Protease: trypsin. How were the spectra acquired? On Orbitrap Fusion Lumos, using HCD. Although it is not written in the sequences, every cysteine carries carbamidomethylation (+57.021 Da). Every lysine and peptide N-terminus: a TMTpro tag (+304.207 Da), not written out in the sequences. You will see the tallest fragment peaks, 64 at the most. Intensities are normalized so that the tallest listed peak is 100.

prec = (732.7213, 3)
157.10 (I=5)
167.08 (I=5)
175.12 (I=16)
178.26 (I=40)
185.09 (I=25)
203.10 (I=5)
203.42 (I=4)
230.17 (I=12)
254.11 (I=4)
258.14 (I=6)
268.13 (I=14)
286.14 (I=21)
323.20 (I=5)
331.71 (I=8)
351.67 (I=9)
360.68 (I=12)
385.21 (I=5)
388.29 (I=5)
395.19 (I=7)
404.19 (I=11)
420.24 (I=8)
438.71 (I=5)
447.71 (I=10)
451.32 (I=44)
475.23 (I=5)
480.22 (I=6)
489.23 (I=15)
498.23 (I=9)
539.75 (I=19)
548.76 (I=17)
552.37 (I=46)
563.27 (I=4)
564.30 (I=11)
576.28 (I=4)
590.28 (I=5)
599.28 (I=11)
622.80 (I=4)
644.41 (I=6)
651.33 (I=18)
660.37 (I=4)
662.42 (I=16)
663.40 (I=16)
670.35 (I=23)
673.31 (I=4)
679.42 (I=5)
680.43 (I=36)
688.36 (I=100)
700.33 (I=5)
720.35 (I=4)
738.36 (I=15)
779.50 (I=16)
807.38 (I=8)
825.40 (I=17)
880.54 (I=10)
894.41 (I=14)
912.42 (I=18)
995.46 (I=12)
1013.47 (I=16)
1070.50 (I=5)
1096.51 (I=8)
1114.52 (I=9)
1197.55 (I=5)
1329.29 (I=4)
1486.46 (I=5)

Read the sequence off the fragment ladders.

From precursor m/z 732.7213 and charge 3+, the neutral mass comes to 2195.142 Da.

With water plus a proton (19.018) as the starting point, the y ladder from the C-terminus reads:
y1 451.32: +432.30 = K(+304.21)
y2 552.37: +101.05 = T
y3 680.43: +128.06 = Q
y4 779.50: +99.07 = V
y5 880.54: +101.04 = T
Gap from the last y ion to MH+: 1315.61 = residues not identified by this step

b-ion ladder, read starting at the N-terminus, from a single proton (1.007):
b1 420.24: +419.23 = D with the terminal +304.21
b3 564.30: +144.06 = a gap that fits G + S (order open)
b4 651.33: +87.03 = S
b5 738.36: +87.03 = S
b6 825.40: +87.04 = S
b7 912.42: +87.02 = S
b8 1013.47: +101.05 = T
b9 1114.52: +101.05 = T

The complement of y 880.54 lies 202.10 from b 1114.52: a gap that fits A + M, or T + T (order open)

So far the sequence reads D[144.06 Da]SSSSTT[202.10 Da]TVQTK, with masses in place of the unread parts.

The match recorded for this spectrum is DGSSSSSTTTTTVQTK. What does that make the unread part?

The gap of 144.06 is GS, calculated 144.053.
The gap of 202.10 is TT, calculated 202.095.
Peptide mass: 2195.141 Da (calculated).

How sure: high, 99%
Assignments: internal TT-H2O (185.09), internal TT (203.10), y3-H2O++ (331.71), b1 (420.24), y1 (451.32), y2 (552.37), b3 (564.30), b4 (651.33), y3-H2O (662.42), y3-NH3 (663.40), y3 (680.43), b5-H2O (720.35), b5 (738.36), y4 (779.50), b6-H2O (807.38), b6 (825.40), y5 (880.54), b7-H2O (894.41), b7 (912.42), b8-H2O (995.46), b8 (1013.47), b9-H2O (1096.51), b9 (1114.52), b10-H2O (1197.55)